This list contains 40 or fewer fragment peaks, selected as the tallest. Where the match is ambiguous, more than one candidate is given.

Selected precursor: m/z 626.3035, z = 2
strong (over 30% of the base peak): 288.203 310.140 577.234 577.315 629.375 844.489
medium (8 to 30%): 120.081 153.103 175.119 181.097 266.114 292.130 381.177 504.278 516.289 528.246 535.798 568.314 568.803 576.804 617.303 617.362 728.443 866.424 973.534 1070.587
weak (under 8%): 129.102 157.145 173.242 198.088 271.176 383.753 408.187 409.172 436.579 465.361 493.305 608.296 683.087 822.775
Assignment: T[Phospho]PENLITDIR (almost certain)
Molecular formula: C50H87N14O21P
Explained intensity: 63%
Cleavages seen: 7 of 9
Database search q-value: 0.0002
Source protein: HAUS augmin-like complex, subunit 6 (Haus6, Q6NV99)
Location: 582-591
Protein's organism: Mus musculus
Order not shown by the fragments: N4-L5, T7-D8
Peak annotations:
ion	m/z
y1	175.119
b2-H3PO4	181.097
y2-NH3	271.176
y2	288.203
b3-H3PO4	310.140
y4	504.278
y9^2	535.798
precursor-H3PO4^2	577.315
precursor-H2O^2	617.303
y5	617.362
y7	844.489
b8-H3PO4	866.424
y8	973.534
y9	1070.587

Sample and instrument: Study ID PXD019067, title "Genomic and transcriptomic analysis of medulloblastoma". The analysed material came from Mus musculus. Experimental condition: material: cerebellar neural progenitor cells (primary culture); extract: phosphopeptides. Proteins were digested with trypsin. Acquired on LTQ Orbitrap Elite.